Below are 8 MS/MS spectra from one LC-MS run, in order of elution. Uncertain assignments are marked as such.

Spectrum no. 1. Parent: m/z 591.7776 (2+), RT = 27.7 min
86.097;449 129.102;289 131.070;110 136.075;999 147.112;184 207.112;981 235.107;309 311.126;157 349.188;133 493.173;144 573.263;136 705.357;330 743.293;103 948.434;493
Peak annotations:
ion	m/z
y1 +K	147.112
y3 +AM	349.188
y6 +ENI	705.357
y8 +NE	948.434
b2 +AY	235.107
y1-18	129.102
a2	207.112
L/I immonium	86.097
Y immonium	136.075
ID: AYNEENIAMK
ID confidence: probable, 90%
PTMs: none; Precursor error: +1.7 ppm; Explained intensity: 87%; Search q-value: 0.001; Protein's organism: Saccharomyces cerevisiae; Precursor neutral mass: 1181.541 Da; Order not shown by the fragments: A1-Y2, N3-E4, E5-I7, A8-M9

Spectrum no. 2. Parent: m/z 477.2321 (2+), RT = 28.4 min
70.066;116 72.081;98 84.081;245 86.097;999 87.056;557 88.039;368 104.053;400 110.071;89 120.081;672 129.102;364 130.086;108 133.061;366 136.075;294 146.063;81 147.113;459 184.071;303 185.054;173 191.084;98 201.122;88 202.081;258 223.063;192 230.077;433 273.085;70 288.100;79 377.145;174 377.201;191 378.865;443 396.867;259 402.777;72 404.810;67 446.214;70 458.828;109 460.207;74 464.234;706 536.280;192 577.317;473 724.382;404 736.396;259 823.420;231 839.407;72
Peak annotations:
ion	m/z
y1 +K	147.113
y3 +TE	377.201
y4 +S	464.234
y5 +L	577.317
y6 +F	724.382
y7 +D	839.407
b2 +ND	230.077
b3 +F	377.145
y1-18	129.102
y1-17	130.086
a1	87.056
a2	202.081
internal LS	201.122
K-17 immonium	84.081
L/I immonium	86.097
D immonium	88.039
F immonium	120.081
ID: NDFLSTEK
ID confidence: confident, 99%
PTMs: none; Precursor error: -0.6 ppm; Explained intensity: 61%; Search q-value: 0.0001; Protein's organism: Saccharomyces cerevisiae; Precursor neutral mass: 952.450 Da; Order not shown by the fragments: T6-E7

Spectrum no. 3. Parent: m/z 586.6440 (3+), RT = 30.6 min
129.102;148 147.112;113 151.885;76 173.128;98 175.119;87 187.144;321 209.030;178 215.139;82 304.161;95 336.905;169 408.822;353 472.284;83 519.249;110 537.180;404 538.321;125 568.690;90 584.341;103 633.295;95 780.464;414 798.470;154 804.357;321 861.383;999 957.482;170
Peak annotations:
ion	m/z
y1 +R	175.119
y2 +E	304.161
y4 +SQ	519.249
y5 +N	633.295
y8 +GGG	804.357
y9 +G	861.383
b5	584.341
b7 +LT	798.470
b7-18	780.464
internal LT-28	187.144
internal LT	215.139
ID: KINVELTVGGGGNSQER
ID confidence: confident, 99%
PTMs: none; Precursor error: +1.9 ppm; Explained intensity: 58%; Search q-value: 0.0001; Protein's organism: Saccharomyces cerevisiae; Precursor neutral mass: 1756.910 Da; Order not shown by the fragments: K1-E5, L6-T7, S14-Q15

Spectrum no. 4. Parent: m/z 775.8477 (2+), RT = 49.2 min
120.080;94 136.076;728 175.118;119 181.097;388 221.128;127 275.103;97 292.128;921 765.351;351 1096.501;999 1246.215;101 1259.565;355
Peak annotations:
ion	m/z
y1 +R	175.118
y6	765.351
y9 +PSF	1096.501
y10 +Y	1259.565
b2 +YQ	292.128
b2-17	275.103
F immonium	120.080
Y immonium	136.076
ID: YQYPSFPQYSDR
ID confidence: probable, 90%
PTMs: none; Precursor error: -1.9 ppm; Explained intensity: 86%; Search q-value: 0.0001; Protein's organism: Saccharomyces cerevisiae; Precursor neutral mass: 1549.681 Da; Order not shown by the fragments: Y1-Q2, P4-F6, P7-D11

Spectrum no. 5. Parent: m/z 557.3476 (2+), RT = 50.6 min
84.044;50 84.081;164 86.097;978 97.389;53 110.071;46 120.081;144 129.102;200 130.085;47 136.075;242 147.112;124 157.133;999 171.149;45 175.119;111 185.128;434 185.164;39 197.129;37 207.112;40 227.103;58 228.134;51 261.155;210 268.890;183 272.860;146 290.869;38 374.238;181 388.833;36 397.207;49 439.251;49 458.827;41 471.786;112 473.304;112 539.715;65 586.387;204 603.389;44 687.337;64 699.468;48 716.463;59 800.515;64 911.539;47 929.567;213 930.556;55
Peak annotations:
ion	m/z
y1 +K	147.112
y2 +N	261.155
y3 +I	374.238
y4 +V	473.304
y5 +L	586.387
y6 +I	699.468
y7 +T	800.515
y8 +E	929.567
b2 +AI	185.128
y1-18	129.102
y1-17	130.085
y8-18	911.539
b4-18	397.207
a2	157.133
internal IN	228.134
E-18 immonium	84.044
K-17 immonium	84.081
L/I immonium	86.097
ID: AIETILVINK
ID confidence: confident, 99%
PTMs: none; Precursor error: +0.1 ppm; Explained intensity: 71%; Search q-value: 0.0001; Protein's organism: Saccharomyces cerevisiae; Precursor neutral mass: 1112.681 Da; Order not shown by the fragments: A1-I2

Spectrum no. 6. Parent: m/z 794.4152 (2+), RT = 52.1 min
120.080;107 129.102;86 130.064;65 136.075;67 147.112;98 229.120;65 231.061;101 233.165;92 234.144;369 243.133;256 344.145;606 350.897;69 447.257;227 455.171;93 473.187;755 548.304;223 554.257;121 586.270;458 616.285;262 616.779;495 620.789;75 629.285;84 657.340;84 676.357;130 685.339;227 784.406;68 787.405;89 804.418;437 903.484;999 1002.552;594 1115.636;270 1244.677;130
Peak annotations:
ion	m/z
y1 +K	147.112
y2 +S	234.144
y4 +NV	447.257
y5 +T	548.304
y6 +Q	676.357
y7 +Q	804.418
y8 +V	903.484
y9 +V	1002.552
y10 +L	1115.636
y11 +E	1244.677
b2 +DD	231.061
b3 +I	344.145
b4 +E	473.187
b5 +L	586.270
b6 +V	685.339
b7 +V	784.406
y1-18	129.102
b4-18	455.171
a6	657.340
internal DI	229.120
internal IE	243.133
ID: DDIELVVQQTNVSK
ID confidence: confident, 99%
PTMs: none; Precursor error: +0.4 ppm; Explained intensity: 80%; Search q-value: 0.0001; Protein's organism: Saccharomyces cerevisiae; Precursor neutral mass: 1586.816 Da; Order not shown by the fragments: N11-V12

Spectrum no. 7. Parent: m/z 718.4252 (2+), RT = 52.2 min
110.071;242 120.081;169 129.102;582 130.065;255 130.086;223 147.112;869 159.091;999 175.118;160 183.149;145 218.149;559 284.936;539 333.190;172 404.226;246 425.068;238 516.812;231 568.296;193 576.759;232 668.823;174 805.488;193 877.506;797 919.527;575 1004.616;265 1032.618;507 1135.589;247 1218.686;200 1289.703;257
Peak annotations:
ion	m/z
y1 +K	147.112
y2 +A	218.149
y3 +W	404.226
b7	805.488
b8 +N	919.527
b9 +I	1032.618
b9^2+	516.812
b10 +W	1218.686
y1-18	129.102
y1-17	130.086
a9	1004.616
W immonium	159.091
ID: RPVPLEINIWAK
ID confidence: probable, 90%
PTMs: none; Precursor error: +0.8 ppm; Explained intensity: 59%; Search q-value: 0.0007; Protein's organism: Saccharomyces cerevisiae; Precursor neutral mass: 1434.836 Da; Order not shown by the fragments: R1-I7

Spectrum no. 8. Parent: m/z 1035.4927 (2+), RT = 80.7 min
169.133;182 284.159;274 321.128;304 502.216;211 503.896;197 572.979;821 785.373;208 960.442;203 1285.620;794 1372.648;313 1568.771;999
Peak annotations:
ion	m/z
y11	1285.620
y12 +S	1372.648
y14 +PV	1568.771
b5	502.216
b8 +PVS	785.373
internal PVS	284.159
ID: SDIGEPVSPLDSSVFDFMK
ID confidence: possible, 60%
Alternative assignments: none of these (possible, 40%)
Precursor neutral mass: 2068.971 Da

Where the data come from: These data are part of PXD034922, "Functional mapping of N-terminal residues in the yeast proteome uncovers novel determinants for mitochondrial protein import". organism=Saccharomyces cerevisiae. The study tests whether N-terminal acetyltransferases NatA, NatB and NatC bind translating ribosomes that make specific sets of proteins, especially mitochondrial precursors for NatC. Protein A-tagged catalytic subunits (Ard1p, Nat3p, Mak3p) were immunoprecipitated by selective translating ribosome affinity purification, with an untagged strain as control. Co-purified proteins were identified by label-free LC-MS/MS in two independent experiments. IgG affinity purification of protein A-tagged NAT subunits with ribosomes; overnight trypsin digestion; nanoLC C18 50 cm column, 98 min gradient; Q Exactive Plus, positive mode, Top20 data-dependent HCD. Sample conditions: strain: BY4741; material: cells; genotype: NAT3-protein A tagged; treatment: bait Nat3p (NatB); extract: IgG affinity purification of translating ribosomes (sel-TRAP). Protein digestion was performed with trypsin. Acquired with HCD fragmentation.